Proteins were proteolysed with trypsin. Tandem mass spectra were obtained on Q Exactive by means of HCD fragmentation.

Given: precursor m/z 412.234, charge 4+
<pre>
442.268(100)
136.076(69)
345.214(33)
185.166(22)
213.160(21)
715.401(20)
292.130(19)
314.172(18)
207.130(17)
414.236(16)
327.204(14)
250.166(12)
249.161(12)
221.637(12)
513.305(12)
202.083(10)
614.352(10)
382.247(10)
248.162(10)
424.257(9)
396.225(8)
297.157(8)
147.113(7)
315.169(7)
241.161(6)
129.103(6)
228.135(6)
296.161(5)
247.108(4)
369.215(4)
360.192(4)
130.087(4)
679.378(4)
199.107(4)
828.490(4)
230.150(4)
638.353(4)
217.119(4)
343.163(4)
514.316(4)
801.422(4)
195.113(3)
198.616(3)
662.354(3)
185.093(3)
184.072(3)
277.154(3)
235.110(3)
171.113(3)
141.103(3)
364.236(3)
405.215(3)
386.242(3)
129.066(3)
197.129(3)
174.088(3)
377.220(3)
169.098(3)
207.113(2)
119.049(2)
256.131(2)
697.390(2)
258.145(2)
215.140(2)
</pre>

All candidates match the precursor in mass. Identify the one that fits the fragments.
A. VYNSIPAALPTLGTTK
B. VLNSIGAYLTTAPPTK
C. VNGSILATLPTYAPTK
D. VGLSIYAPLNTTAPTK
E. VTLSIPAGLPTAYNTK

B = VLNSIGAYLTTAPPTK. The b and y ions that match come to 2 for A, 12 for B, 3 for C, 3 for D and 3 for E.

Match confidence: confident, 99%
Fragment annotation:
442.268 → y_4
136.076 → imm(Y)
345.214 → y_3
185.166 → a_2
213.160 → b_2
715.401 → y_7
292.130 → int GAY
414.236 → b_4
327.204 → b_3
249.161 → int YL-CO
221.637 → y_4 2+
513.305 → y_5
202.083 → int NS
614.352 → y_6
248.162 → y_2
424.257 → y_4-H2O
396.225 → b_4-H2O
297.157 → int LNS-H2O
147.113 → y_1
315.169 → int LNS
129.103 → y_1-H2O
228.135 → int LN
296.161 → int PPT
130.087 → y_1-NH3
199.107 → int PT
828.490 → y_8
230.150 → y_2-H2O
638.353 → b_7-NH3
801.422 → b_8-NH3
195.113 → int PP
184.072 → int NS-H2O
277.154 → int YL
235.110 → int AY
171.113 → int IG
141.103 → int AP-CO
405.215 → int IGAY
386.242 → a_4
129.066 → int GA
197.129 → int LT-H2O
174.088 → int NS-CO
169.098 → int AP
207.113 → int AY-CO
697.390 → y_7-H2O
258.145 → int SIG
215.140 → int LT